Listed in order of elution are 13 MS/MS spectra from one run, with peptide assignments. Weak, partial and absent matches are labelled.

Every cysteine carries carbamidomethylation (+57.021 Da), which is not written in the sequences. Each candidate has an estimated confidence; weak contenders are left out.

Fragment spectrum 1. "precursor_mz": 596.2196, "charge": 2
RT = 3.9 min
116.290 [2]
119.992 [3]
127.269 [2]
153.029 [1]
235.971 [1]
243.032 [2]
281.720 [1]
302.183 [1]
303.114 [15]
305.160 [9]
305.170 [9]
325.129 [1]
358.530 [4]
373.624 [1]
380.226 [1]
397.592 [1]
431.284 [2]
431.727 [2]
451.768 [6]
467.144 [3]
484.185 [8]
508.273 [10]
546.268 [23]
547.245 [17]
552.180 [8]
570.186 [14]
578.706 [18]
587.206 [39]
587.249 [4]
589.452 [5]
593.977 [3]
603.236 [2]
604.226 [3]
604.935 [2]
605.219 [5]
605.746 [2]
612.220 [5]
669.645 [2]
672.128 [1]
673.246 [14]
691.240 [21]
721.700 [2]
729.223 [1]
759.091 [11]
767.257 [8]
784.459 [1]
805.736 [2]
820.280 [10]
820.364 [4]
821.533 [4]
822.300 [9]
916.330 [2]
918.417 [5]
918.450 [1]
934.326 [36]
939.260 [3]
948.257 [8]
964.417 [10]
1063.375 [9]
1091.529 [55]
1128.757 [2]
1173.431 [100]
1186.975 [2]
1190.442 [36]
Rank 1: QENESGY[Phospho]ER, 95%
Modified residues: phosphorylation on Y7
Labelled peaks:
691.240,y5
820.280,y6
934.326,y7
1063.375,y8
673.246,y5-H2O
916.330,y7-H2O
587.206,p-H2O(2+)

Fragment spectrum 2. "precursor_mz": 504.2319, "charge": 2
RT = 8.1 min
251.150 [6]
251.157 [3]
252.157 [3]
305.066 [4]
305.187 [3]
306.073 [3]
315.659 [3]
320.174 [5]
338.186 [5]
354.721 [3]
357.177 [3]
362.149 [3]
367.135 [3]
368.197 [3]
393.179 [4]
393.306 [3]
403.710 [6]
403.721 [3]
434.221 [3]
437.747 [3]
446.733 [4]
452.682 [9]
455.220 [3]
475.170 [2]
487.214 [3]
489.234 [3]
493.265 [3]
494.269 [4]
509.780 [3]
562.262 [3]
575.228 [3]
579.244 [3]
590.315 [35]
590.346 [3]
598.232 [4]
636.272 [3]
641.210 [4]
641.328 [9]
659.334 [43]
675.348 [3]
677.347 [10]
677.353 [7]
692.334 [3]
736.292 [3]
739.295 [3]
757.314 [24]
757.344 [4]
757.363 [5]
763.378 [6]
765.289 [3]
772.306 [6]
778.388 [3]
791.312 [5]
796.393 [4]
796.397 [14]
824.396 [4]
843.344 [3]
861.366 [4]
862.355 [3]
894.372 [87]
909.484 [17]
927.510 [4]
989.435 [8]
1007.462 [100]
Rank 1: LHS[Phospho]PTSSAK, 99%
Modified residues: phosphorylation on S3
Labelled peaks:
305.187,y3
493.265,y5
590.315,y6
757.314,y7
894.372,y8
251.150,b2
659.334,y7-H3PO4
739.295,y7-H2O
796.393,y8-H3PO4
320.174,b3-H3PO4
692.334,b7-H3PO4
772.306,b7-H2O
763.378,b8-H3PO4
843.344,b8-H2O
1007.462,p
305.066,internal-HS[Phospho]

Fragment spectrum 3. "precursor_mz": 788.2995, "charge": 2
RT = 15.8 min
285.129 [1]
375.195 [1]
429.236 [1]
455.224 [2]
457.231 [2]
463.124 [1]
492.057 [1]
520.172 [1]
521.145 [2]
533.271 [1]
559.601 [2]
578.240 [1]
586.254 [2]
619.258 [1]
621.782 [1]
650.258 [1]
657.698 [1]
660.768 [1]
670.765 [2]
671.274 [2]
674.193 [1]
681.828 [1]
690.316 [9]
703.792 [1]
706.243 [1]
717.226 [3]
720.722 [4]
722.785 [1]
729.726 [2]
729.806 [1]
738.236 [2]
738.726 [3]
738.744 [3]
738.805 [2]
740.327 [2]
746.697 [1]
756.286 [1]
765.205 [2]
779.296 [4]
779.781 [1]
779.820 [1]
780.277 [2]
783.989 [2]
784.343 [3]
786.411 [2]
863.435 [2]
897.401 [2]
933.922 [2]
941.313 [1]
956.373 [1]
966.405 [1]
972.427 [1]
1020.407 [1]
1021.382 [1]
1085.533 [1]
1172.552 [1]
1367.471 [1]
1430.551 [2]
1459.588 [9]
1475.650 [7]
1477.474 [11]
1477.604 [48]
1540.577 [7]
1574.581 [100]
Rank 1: AHS[Phospho]DSNLS[Phospho]ASAAER, 55%; or AHSDS[Phospho]NLS[Phospho]ASAAER, 20%; or AHS[Phospho]DS[Phospho]NLSASAAER, 5%; or other, 20%
Labelled peaks, assuming the first:
375.195,y3
533.271,y5
1367.471,y12
786.411,y8-H3PO4
703.792,y13-H3PO4(2+)
674.193,b6-H2O
779.296,p-H2O(2+)
779.781,p-NH3(2+)
780.277,p-NH3(2+) M+1

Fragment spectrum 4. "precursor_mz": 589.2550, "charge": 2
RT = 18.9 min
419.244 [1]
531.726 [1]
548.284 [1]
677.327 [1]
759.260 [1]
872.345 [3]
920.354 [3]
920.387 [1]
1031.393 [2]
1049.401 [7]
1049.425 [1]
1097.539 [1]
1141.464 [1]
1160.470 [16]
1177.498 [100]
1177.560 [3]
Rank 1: KEY[Phospho]EEIMR, 90%
Modified residues: phosphorylation on Y3
Labelled peaks:
419.244,y3
548.284,y4
677.327,y5
920.354,y6
1049.401,y7
759.260,b5
872.345,b6
1031.393,y7-H2O
1177.498,p

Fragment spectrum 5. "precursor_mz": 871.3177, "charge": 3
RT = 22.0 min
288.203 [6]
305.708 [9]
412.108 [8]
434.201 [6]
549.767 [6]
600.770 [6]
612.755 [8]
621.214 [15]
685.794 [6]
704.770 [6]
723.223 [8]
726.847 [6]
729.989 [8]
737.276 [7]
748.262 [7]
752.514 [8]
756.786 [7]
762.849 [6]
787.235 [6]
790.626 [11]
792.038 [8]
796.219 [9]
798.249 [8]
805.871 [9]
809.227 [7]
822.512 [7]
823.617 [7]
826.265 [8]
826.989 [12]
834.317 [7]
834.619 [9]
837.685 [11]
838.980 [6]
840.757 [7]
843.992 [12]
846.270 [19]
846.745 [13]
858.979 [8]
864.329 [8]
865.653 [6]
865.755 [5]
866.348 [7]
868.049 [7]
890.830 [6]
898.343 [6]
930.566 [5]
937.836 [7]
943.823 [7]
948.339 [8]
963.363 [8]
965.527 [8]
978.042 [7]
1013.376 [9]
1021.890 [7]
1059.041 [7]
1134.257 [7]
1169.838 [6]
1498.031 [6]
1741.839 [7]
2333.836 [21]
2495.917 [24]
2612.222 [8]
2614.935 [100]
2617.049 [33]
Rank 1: DYGPGSYGGMDRDY[Phospho]GHGSY[Phospho]GGQR, 35%; or DY[Phospho]GPGSYGGMDRDY[Phospho]GHGSYGGQR, 5%; or DYGPGSYGGMDRDY[Phospho]GHGS[Phospho]YGGQR, 5%; or other, 55%
Labelled peaks, assuming the first:
621.214,y10(2+)
756.786,y12(2+)
2333.836,y21
748.262,y12-NH3(2+)
865.653,p-NH3(3+)

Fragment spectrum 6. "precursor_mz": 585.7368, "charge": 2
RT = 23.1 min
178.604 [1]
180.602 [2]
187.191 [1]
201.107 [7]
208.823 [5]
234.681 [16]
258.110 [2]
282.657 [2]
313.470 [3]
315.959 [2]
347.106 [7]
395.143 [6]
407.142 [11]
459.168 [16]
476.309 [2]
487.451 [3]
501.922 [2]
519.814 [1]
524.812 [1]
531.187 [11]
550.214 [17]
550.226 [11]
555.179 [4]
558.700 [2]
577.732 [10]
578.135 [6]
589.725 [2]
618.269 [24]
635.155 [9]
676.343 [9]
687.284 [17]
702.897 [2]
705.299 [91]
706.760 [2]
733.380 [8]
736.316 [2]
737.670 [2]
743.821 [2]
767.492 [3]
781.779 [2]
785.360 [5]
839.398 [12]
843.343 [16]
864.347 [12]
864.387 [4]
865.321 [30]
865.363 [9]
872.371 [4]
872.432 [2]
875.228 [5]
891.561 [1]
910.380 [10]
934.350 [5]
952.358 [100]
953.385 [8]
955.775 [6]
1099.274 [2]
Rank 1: AFSCSSY[Phospho]IR, 99%
Modified residues: phosphorylation on Y7
Labelled peaks:
618.269,y4
705.299,y5
865.321,y6
952.358,y7
550.214,y8(2+)
687.284,y5-H2O
934.350,y7-H2O
531.187,internal-SSY[Phospho]I

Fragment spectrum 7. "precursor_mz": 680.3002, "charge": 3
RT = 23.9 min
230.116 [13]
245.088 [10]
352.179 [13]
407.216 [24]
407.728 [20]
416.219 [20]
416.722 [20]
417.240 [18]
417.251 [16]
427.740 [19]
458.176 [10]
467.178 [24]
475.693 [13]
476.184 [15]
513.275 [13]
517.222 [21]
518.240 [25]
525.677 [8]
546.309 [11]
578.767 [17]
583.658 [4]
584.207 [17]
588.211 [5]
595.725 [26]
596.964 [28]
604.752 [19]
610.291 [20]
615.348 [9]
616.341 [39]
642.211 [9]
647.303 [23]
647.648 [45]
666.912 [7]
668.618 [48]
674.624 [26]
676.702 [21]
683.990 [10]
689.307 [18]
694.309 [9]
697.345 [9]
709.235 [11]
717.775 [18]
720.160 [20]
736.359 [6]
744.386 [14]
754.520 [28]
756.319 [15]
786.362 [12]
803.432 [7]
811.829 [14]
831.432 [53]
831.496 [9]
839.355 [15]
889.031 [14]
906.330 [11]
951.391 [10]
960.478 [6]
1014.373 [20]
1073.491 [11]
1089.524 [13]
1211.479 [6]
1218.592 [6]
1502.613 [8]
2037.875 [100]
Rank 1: EHY[Phospho]QALQEESQAQLER, 90%
Modified residues: phosphorylation on Y3
Labelled peaks:
417.251,y3
616.341,y5
831.432,y7
416.219,y7(2+)
960.478,y8
1089.524,y9
709.235,b5
475.693,b7(2+)
811.829,b13(2+)
407.216,y7-H2O(2+)
467.178,b7-NH3(2+)
595.725,b9-H2O(2+)
647.648,p-H3PO4(3+)
674.624,p-NH3(3+)
416.722,y7(2+) M+1

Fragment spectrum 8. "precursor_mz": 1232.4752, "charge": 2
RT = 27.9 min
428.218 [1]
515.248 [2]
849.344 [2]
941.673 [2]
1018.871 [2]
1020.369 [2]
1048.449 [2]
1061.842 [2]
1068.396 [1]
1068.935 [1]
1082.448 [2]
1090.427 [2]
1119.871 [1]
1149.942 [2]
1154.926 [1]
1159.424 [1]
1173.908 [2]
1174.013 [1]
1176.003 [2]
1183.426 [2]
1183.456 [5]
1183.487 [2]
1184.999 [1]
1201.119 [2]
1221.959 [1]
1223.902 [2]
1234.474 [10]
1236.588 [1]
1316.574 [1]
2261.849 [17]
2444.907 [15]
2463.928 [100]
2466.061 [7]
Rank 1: TTPQSEM[Oxidation]GGY[Phospho]YCNVCDCVVK, 30%; or TTPQSEM[Oxidation]GGYY[Phospho]CNVCDCVVK, 30%; or other, 40%
Labelled peaks, assuming the first:
1018.871,y16(2+)
2261.849,y18
428.218,b4
515.248,b5
1183.487,p-H3PO4(2+)
2463.928,p

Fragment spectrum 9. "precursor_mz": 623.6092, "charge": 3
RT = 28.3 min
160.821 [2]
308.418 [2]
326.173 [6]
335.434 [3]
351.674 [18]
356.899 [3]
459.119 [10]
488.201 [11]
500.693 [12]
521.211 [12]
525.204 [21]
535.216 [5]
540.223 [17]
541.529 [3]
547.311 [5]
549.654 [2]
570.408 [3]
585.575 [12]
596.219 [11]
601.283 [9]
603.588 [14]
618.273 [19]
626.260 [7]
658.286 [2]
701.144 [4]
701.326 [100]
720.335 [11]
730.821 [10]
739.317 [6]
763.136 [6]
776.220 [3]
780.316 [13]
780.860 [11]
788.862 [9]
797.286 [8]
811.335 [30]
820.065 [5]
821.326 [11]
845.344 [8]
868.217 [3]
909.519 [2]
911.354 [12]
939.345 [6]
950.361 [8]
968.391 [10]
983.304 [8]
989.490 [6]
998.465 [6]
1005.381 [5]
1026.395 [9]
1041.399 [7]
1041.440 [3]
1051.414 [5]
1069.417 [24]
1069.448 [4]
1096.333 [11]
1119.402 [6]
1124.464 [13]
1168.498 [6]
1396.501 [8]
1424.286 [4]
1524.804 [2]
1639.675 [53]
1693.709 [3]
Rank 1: TKPPEGY[Phospho]DTVTLY[Phospho]PK, 85%; or other, 15%
Modified residues: phosphorylation on Y7 and phosphorylation on Y13
Labelled peaks:
701.326,y5
1639.675,y13
968.391,b8
1069.417,b9
535.216,b9(2+)
1168.498,b10
998.465,y8-H2O
811.335,y13-H2O(2+)
950.361,b8-H2O
1051.414,b9-H2O
626.260,b11-H2O(2+)

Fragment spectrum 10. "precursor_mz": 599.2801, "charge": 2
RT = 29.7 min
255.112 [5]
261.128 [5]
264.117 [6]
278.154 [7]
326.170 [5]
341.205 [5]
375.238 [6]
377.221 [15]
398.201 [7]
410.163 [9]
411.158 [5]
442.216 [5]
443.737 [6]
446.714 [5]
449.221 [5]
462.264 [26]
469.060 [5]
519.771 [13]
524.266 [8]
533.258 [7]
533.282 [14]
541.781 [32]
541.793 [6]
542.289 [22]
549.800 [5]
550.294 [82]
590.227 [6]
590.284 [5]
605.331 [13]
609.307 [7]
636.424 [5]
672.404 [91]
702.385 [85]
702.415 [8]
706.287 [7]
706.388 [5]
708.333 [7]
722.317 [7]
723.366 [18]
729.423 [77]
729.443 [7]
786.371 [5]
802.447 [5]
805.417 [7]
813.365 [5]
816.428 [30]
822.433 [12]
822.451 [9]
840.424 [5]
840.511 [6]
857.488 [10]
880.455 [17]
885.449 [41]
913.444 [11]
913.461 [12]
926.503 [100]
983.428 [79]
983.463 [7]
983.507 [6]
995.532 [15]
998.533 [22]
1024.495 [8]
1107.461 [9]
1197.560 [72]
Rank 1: TIS[Phospho]NPEVVMK, 99%
Modified residues: phosphorylation on S3
Labelled peaks:
278.154,y2
377.221,y3
605.331,y5
702.385,y6
816.428,y7
983.428,y8
261.128,y2-NH3
885.449,y8-H3PO4
998.533,y9-H3PO4
398.201,b4-H3PO4
723.366,b7-H3PO4
822.433,b8-H3PO4
550.294,p-H3PO4(2+)
590.284,p-H2O(2+)
1197.560,p
326.170,internal-PEV

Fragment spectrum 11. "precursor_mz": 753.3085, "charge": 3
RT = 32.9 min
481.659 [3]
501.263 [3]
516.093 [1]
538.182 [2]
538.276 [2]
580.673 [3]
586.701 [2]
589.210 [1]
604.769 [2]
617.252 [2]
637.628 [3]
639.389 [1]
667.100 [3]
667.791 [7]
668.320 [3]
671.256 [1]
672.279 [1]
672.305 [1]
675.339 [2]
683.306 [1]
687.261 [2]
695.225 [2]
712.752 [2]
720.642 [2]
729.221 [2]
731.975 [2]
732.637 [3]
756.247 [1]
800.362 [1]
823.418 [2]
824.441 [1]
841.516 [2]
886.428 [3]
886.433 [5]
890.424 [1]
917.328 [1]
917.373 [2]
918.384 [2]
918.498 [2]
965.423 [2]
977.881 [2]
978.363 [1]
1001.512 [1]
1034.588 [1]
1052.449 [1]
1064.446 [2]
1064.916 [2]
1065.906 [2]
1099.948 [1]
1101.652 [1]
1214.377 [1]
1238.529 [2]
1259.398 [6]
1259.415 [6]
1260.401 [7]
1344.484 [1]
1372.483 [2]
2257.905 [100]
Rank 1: REDESY[Phospho]GY[Phospho]VLPNHMM[Oxidation]LK, 50%; or REDESY[Phospho]GY[Phospho]VLPNHM[Oxidation]MLK, 40%
Labelled peaks, assuming the first:
538.276,y4
675.339,y5
886.428,y7
617.252,b5
580.673,b8(2+)
1259.398,b9
1372.483,b10
1034.588,y9-CH4SO
977.881,y15-H2O(2+)
978.363,y15-NH3(2+)
917.328,b14-H2O(2+)
1344.484,a10
720.642,p-H3PO4(3+)
731.975,p-CH4SO(3+)
2257.905,p
1260.401,b9 M+1

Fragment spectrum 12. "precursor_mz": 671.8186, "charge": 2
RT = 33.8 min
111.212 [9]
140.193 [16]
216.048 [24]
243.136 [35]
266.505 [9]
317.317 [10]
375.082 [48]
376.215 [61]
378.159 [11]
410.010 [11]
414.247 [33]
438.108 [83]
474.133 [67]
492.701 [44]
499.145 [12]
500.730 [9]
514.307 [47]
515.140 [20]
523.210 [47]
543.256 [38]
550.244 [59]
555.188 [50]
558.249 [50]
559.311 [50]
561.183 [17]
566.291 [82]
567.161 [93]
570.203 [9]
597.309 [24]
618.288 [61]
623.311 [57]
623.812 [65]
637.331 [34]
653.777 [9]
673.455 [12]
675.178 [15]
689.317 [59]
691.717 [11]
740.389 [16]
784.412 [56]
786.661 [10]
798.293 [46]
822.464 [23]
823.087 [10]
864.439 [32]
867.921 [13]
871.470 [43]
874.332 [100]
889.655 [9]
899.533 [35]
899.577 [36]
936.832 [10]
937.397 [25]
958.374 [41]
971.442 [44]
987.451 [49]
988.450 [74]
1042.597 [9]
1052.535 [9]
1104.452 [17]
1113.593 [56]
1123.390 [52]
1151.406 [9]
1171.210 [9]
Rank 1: IELLGSY[Phospho]DPQK, 55%; or other, 45%
Labelled peaks:
874.332,y7
243.136,b2

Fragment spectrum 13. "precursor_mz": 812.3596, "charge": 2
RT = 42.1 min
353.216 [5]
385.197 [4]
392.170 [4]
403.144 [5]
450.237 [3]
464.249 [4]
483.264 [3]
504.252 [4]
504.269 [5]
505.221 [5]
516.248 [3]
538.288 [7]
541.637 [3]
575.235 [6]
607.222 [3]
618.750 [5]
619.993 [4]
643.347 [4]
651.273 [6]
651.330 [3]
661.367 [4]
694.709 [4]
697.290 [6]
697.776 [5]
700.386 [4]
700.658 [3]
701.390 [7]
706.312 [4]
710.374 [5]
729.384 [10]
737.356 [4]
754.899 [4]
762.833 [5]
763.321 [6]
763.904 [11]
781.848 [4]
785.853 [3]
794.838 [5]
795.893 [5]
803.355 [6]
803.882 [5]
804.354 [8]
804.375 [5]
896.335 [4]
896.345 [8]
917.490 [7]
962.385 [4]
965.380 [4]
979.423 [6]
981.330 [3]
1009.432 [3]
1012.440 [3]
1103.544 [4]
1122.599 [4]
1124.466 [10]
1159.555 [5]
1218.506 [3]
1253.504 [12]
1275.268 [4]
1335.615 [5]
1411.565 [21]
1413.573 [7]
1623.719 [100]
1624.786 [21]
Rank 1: VLGTEDLY[Phospho]DYIDK, 95%
Modified residues: phosphorylation on Y8
Labelled peaks:
538.288,y4
896.345,y6
1009.432,y7
505.221,y7(2+)
1124.466,y8
1253.504,y9
1411.565,y11
762.833,y12(2+)
618.750,y9-NH3(2+)
697.290,y11-H2O(2+)
697.776,y11-NH3(2+)
353.216,b4-H2O
710.374,b7-H2O
803.355,p-H2O(2+)
1623.719,p

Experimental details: Species sampled: Homo sapiens. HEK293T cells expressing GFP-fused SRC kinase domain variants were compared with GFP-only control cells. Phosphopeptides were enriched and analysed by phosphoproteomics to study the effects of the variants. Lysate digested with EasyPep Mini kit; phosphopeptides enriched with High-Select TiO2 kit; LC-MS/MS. Peptides were generated by digestion with trypsin.